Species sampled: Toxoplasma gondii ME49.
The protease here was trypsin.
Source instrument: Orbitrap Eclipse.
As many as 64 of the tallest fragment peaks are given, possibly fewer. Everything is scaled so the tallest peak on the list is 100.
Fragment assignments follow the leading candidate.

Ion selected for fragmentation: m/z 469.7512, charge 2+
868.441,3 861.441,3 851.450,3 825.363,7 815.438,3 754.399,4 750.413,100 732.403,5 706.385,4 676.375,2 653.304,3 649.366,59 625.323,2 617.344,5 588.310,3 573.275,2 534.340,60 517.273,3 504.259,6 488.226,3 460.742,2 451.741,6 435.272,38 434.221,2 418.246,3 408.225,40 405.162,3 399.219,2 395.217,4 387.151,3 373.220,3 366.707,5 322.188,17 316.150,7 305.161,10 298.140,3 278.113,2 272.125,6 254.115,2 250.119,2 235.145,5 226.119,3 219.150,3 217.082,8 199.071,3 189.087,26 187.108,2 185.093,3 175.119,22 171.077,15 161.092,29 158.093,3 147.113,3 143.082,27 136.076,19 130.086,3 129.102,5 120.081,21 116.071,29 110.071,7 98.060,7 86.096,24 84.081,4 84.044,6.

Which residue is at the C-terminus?
Arginine, symbol R.

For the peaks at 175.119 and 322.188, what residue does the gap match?
The difference is 147.069, which corresponds to phenylalanine (F), residue mass 147.068.

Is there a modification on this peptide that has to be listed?
No reportable modification.

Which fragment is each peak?
175.12,y1
322.19,y2
435.27,y3
534.34,y4
649.37,y5
750.41,y6
189.09,b2
405.16,b4
158.09,y1-NH3
305.16,y2-NH3
418.25,y3-NH3
732.40,y6-H2O
366.71,y6-H2O^2
171.08,b2-H2O
272.13,b3-H2O
387.15,b4-H2O
161.09,a2
460.74,precursor-H2O^2
199.07,int(TD-H2O)
217.08,int(TD)
298.14,int(TDV-H2O)
316.15,int(TDV)
86.10,L/I immonium
120.08,F immonium

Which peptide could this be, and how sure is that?
STTDVIFR, probability 99%